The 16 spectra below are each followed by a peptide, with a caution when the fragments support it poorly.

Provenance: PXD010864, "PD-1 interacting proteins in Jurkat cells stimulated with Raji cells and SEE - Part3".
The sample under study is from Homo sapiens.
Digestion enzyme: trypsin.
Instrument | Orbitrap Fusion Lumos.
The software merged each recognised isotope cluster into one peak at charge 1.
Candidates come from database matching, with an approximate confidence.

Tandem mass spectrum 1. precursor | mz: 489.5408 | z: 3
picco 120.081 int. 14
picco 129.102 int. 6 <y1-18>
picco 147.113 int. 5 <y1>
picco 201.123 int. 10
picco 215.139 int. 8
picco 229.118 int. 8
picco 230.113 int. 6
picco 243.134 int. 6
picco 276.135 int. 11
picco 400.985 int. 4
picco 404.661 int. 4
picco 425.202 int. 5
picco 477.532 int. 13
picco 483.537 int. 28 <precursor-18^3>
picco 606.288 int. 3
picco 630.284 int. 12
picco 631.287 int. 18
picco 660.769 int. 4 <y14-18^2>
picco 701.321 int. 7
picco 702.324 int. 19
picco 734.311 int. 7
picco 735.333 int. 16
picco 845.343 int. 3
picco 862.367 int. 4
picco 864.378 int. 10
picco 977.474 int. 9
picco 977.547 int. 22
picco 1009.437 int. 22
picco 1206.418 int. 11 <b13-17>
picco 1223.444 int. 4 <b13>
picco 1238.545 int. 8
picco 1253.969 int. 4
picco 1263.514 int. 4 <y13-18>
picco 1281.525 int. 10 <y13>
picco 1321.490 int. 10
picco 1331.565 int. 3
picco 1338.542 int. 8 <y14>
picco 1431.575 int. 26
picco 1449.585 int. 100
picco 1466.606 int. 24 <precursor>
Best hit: QGPEESGLGDGTGPK with a calcium ion in place of two protons (+37.947 Da); the site is not settled
Match probability: 40%
Other contenders: none of these, 60%

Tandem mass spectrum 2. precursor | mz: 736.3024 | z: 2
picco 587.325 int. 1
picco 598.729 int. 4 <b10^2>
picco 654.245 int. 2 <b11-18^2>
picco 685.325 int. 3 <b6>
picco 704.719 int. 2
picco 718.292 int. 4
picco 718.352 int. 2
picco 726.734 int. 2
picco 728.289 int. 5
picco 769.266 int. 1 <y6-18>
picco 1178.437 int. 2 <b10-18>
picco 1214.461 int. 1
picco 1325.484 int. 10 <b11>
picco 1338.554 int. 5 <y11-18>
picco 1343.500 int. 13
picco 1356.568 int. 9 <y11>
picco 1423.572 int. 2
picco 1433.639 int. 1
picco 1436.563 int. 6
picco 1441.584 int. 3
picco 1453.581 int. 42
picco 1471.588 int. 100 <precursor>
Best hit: DLQGRDEQSEEK with a calcium ion in place of two protons (+37.947 Da) (unlocalised)
Match probability: 40%
Other contenders: none of these, 60%

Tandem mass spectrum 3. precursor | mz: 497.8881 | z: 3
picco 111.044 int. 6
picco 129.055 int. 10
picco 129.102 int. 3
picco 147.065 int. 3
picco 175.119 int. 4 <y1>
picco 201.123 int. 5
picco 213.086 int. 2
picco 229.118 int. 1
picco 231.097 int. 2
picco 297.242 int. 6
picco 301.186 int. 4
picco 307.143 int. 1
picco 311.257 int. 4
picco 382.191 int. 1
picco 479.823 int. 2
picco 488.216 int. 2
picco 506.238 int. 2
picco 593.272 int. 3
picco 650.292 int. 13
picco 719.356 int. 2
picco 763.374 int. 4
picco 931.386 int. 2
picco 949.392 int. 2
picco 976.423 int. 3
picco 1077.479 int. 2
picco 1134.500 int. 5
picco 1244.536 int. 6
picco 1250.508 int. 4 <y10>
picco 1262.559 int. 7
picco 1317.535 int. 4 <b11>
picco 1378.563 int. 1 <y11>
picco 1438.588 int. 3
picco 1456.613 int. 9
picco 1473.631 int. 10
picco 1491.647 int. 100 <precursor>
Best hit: LQGHLENEDKDR plus a calcium ion in place of two protons (+37.947 Da), site not determined
Match probability: 35%
Other contenders: none of these, 65%

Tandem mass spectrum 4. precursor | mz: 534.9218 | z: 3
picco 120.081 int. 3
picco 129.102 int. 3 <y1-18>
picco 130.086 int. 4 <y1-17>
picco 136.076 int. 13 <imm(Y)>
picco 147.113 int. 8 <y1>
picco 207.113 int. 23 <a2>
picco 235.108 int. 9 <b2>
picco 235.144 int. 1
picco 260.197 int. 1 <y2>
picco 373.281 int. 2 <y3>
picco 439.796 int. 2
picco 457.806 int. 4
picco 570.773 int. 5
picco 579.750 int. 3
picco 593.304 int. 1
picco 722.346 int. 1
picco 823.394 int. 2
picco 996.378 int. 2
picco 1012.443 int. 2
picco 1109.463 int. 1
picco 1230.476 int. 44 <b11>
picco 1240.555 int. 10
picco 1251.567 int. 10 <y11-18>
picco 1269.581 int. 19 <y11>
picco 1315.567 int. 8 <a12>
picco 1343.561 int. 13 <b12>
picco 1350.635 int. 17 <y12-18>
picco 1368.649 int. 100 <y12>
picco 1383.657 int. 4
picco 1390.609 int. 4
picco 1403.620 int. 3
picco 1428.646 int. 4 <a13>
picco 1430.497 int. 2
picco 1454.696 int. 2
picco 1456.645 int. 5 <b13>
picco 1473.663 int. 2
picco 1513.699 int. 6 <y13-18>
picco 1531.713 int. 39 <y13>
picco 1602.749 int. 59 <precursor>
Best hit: AYVEANQMLGDLIK with a calcium ion in place of two protons (+37.947 Da); the site is not settled
Match probability: 40%
Other contenders: none of these, 60%

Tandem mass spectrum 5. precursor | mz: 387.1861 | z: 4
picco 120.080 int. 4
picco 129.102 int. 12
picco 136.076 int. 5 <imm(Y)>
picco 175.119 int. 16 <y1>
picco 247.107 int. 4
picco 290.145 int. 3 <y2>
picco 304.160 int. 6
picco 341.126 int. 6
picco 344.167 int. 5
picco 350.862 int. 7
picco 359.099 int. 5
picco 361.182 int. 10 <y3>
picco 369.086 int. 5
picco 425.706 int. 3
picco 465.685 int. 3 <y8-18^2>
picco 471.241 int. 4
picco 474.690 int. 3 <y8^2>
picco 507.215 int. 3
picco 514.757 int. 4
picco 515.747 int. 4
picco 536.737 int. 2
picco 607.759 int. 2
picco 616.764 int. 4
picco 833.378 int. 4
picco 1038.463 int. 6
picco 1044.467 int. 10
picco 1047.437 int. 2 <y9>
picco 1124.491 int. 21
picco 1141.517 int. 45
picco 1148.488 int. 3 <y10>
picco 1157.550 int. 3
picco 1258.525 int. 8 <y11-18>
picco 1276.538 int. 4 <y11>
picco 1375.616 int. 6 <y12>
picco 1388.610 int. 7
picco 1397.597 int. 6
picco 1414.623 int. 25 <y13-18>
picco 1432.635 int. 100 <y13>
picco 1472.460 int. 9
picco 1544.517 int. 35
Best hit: LGVQTVAVYSEADR + a calcium ion in place of two protons (+37.947 Da) (site open)
Match probability: 90%
Protein: Methylcrotonoyl-CoA carboxylase subunit alpha, mitochondrial (MCCC1, Q96RQ3)

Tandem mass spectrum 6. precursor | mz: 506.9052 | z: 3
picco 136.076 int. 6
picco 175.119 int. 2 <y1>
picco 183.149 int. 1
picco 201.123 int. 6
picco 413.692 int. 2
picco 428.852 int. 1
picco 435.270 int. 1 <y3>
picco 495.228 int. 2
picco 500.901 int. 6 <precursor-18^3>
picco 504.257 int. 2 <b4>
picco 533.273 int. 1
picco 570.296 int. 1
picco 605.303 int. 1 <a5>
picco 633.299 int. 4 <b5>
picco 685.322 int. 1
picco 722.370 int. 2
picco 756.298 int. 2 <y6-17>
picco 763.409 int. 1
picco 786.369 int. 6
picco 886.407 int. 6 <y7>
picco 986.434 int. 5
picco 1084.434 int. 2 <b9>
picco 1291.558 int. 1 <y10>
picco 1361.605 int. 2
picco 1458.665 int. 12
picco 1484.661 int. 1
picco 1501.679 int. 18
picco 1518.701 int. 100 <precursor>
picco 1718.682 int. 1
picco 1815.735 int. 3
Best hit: ARFEELNADLFR with a calcium ion in place of two protons (+37.947 Da) (unlocalised)
Match probability: 40%
Other contenders: none of these, 60%

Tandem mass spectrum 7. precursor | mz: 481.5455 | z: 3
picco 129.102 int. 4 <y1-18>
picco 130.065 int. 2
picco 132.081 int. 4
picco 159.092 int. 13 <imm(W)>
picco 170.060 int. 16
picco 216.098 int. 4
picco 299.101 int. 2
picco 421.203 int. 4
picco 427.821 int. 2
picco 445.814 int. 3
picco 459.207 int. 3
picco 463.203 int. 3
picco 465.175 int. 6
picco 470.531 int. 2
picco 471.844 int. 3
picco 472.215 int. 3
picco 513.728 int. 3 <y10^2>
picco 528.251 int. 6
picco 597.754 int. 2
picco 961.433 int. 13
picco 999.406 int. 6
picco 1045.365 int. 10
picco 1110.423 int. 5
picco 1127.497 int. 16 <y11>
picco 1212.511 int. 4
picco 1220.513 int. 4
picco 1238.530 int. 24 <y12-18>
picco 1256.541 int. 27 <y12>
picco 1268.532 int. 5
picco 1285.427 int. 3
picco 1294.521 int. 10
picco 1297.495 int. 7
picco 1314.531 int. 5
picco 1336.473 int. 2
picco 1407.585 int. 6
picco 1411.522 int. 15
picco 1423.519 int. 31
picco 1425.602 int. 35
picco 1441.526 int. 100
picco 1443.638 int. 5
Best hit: WETGEVQAQSAAK plus a calcium ion in place of two protons (+37.947 Da), site not determined
Match probability: 40%
Other contenders: none of these, 60%

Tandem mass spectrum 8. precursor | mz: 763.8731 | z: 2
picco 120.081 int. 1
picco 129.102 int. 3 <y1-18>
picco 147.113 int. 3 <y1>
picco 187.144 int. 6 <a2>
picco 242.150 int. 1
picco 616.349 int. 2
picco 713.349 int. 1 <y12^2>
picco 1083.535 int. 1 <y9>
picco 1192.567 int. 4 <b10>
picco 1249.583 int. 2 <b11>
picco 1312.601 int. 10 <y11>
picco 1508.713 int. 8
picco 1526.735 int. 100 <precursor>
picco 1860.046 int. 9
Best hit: TLNDELEIIEGMK, carrying a sodium ion in place of a proton (+21.982 Da) at an undetermined site
Match probability: 90%
Protein: 60 kDa heat shock protein, mitochondrial (HSPD1, P10809)

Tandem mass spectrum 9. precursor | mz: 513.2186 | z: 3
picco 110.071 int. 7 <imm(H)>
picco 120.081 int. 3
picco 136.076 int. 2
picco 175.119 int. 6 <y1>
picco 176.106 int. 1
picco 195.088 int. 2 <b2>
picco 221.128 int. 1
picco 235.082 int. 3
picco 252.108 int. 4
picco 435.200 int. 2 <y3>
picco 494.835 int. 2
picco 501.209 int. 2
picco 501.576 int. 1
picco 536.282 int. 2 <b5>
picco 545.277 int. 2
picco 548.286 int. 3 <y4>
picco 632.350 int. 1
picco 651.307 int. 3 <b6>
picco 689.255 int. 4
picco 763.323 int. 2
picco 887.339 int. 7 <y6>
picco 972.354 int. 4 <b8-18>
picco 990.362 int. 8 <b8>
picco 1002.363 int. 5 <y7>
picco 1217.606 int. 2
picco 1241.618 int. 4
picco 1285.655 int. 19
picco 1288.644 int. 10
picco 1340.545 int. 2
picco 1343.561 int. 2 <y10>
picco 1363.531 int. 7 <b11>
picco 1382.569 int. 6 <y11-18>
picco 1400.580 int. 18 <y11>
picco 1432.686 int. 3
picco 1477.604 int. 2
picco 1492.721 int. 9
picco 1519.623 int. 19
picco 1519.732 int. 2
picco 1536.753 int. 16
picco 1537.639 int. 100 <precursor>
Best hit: HGIVEDWDLMER, carrying a calcium ion in place of two protons (+37.947 Da) at an undetermined site
Match probability: 90%
Protein: Actin-related protein 3 (ACTR3, P61158)

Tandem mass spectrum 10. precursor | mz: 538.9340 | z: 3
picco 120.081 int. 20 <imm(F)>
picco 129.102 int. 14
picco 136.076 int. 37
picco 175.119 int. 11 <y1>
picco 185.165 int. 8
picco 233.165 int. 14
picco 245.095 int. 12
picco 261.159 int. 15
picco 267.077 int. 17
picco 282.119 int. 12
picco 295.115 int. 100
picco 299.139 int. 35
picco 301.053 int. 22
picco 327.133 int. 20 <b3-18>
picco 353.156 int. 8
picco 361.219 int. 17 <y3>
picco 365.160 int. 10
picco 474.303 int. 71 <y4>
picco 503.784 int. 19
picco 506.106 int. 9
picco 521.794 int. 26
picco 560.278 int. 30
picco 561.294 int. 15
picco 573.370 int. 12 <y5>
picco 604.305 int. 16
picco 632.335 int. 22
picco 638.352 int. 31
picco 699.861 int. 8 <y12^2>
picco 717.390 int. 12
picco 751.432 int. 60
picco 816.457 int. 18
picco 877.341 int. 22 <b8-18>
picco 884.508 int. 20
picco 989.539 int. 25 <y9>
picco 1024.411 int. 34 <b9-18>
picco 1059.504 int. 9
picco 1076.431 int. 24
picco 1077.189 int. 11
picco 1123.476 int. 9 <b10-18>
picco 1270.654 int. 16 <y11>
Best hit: ESQSH[Carbamidomethyl]PGDFVLSVR
Match probability: 70%
Other contenders: none of these, 30%

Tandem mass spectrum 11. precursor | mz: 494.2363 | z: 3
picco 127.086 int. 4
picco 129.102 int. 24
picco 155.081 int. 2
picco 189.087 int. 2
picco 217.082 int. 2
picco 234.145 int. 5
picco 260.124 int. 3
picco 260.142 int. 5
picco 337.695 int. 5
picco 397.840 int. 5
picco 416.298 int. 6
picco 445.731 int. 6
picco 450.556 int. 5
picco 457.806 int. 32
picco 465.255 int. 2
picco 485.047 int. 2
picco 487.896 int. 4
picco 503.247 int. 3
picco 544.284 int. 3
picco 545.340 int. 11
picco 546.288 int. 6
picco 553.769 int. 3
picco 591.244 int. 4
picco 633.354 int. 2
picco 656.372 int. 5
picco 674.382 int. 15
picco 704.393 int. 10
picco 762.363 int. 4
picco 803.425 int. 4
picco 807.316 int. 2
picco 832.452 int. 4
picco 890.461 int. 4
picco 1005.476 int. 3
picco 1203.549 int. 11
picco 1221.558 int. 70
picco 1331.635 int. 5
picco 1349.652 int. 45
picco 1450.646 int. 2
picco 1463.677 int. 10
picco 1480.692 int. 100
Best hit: not identified

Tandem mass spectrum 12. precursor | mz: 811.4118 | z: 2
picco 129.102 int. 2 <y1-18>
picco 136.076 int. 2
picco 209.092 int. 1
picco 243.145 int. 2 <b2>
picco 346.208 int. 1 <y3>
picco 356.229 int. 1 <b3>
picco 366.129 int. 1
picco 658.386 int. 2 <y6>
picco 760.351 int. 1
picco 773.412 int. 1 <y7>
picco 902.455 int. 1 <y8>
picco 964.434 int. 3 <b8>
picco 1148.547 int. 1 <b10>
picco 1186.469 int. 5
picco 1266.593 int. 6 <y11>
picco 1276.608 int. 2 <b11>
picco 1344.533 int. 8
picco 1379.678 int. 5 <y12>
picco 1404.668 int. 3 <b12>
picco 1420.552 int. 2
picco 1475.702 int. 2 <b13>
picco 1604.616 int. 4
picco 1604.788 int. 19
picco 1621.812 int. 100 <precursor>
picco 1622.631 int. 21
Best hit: NKLNDLEDALQQAK and a sodium ion in place of a proton (+21.982 Da), position not fixed by the fragments
Match probability: 90%
Protein: Keratin, type II cytoskeletal 1 (KRT1, P04264)

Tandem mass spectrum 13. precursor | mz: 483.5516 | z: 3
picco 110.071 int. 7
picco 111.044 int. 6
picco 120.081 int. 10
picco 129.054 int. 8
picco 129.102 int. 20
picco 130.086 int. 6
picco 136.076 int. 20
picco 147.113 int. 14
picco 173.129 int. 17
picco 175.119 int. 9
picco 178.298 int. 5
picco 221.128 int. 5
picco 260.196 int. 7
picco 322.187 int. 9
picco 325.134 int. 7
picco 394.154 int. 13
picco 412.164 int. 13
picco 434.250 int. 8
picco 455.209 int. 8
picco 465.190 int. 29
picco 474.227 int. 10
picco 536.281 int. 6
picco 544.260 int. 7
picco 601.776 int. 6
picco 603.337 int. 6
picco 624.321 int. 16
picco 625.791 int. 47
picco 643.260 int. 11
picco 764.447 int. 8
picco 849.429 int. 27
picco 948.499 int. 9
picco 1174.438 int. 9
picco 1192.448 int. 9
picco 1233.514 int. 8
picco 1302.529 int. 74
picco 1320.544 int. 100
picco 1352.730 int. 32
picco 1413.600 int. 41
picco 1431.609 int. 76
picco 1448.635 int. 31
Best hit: no reliable match

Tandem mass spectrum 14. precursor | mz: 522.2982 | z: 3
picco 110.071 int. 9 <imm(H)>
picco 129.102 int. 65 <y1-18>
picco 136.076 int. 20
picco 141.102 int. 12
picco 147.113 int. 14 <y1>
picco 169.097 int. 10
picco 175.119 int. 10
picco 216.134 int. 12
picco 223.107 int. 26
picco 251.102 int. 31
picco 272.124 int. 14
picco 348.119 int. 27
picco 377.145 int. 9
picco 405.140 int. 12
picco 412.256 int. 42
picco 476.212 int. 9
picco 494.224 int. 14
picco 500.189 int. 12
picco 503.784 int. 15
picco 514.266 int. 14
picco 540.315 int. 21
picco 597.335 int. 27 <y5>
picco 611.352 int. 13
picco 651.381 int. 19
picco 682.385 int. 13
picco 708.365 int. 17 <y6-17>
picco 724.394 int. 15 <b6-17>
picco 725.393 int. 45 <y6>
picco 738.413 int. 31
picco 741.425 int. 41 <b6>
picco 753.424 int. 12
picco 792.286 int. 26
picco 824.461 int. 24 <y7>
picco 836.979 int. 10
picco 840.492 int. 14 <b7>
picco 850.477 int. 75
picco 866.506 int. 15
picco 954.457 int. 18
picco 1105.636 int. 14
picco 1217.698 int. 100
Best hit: [Carbamidomethyl]-KKLDAQVQELHAK
Match probability: 15%
Other contenders: KK[Carbamidomethyl]LDAQVQELHAK, 10%; K[Carbamidomethyl]KLDAQVQELHAK, 5%; KKLD[Carbamidomethyl]AQVQELHAK, 5%; none of these, 65%
The fragments leave the site open.

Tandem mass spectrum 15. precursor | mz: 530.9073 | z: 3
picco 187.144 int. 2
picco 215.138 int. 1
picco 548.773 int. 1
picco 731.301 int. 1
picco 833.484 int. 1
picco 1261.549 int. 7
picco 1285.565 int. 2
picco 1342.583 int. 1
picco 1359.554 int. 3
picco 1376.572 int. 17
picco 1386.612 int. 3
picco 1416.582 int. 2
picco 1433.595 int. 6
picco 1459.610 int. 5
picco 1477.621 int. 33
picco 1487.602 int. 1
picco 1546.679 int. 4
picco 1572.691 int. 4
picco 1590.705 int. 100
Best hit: unknown

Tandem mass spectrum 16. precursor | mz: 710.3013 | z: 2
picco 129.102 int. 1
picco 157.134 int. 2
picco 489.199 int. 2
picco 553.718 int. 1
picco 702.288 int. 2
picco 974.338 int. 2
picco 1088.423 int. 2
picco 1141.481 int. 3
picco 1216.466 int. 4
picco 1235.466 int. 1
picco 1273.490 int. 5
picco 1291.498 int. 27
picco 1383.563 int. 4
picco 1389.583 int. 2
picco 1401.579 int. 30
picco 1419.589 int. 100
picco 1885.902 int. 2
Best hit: not identified